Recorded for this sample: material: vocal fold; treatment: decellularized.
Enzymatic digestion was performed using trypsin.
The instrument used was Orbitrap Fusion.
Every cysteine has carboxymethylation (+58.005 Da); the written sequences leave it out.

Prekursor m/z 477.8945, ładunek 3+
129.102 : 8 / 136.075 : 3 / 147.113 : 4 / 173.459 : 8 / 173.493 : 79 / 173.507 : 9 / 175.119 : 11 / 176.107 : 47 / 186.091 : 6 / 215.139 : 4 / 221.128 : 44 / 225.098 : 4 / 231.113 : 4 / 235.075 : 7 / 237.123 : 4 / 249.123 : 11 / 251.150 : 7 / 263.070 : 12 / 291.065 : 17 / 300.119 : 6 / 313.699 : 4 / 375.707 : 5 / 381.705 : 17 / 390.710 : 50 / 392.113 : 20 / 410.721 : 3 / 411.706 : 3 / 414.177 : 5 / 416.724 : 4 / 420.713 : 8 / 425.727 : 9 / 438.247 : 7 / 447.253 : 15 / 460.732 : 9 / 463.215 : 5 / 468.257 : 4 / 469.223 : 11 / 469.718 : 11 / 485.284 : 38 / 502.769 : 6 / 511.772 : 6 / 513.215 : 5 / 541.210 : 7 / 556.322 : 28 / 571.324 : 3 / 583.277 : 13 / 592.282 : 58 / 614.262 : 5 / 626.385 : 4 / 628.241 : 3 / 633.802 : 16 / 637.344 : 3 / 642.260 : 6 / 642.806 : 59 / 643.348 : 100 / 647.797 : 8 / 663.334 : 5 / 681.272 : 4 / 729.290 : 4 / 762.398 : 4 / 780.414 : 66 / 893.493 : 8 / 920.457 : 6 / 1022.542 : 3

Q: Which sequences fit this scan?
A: FTCEIHSAPNVR (99%)

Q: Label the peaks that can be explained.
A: {"175.119": "y(1)", "485.284": "y(4)", "556.322": "y(5)", "643.348": "y(6)", "780.414": "y(7)", "390.710": "y(7) 2+", "893.493": "y(8)", "447.253": "y(8) 2+", "1022.542": "y(9)", "511.772": "y(9) 2+", "592.282": "y(10) 2+", "642.806": "y(11) 2+", "249.123": "b(2)", "468.257": "y(4)-NH3", "762.398": "y(7)-H2O", "381.705": "y(7)-H2O 2+", "438.247": "y(8)-H2O 2+", "502.769": "y(9)-H2O 2+", "583.277": "y(10)-H2O 2+", "633.802": "y(11)-H2O 2+", "231.113": "b(2)-H2O", "221.128": "a(2)", "225.098": "internal HS", "235.075": "internal TC-CO", "251.150": "internal IH", "263.070": "internal TC", "291.065": "internal CE", "392.113": "internal TCE", "541.210": "internal CEIH"}